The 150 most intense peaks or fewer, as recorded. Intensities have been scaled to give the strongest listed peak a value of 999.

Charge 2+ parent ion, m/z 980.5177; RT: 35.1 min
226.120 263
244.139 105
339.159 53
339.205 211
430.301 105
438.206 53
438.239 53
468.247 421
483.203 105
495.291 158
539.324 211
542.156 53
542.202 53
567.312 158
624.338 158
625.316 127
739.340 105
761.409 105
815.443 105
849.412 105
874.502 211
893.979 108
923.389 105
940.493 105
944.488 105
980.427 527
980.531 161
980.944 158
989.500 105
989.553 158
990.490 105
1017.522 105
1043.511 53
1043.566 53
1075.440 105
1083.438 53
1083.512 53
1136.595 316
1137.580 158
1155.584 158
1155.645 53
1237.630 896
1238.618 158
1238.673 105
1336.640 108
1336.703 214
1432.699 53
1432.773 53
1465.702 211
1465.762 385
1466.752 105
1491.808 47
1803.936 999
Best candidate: GVPQIEVTFDIDTDGIIK
Match confidence: 99%
Lower-ranked matches: none found
Mods: none; Error: +0.4 ppm; Order not fixed by the main ion series: G1-V2, P3-I5, D12-D14, G15-K18
Annotated peaks:
y4	430.301
y7	761.409
y8	874.502
y9	989.500
y10	1136.595
y11	1237.630
y12	1336.703
y13	1465.762
y16	1803.936
b5	495.291
b6	624.338
y16-17(2+)	893.979
internal PQ	226.120
internal PQI	339.205
internal PQIE	468.247
internal PQIEV	567.312

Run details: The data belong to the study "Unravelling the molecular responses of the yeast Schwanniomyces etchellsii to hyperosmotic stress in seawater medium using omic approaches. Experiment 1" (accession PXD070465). The sample: organism: Schwanniomyces etchellsii; strain: CECT 11406; material: yeast cells. enzyme=trypsin. Acquisition instrument: TripleTOF 6600+.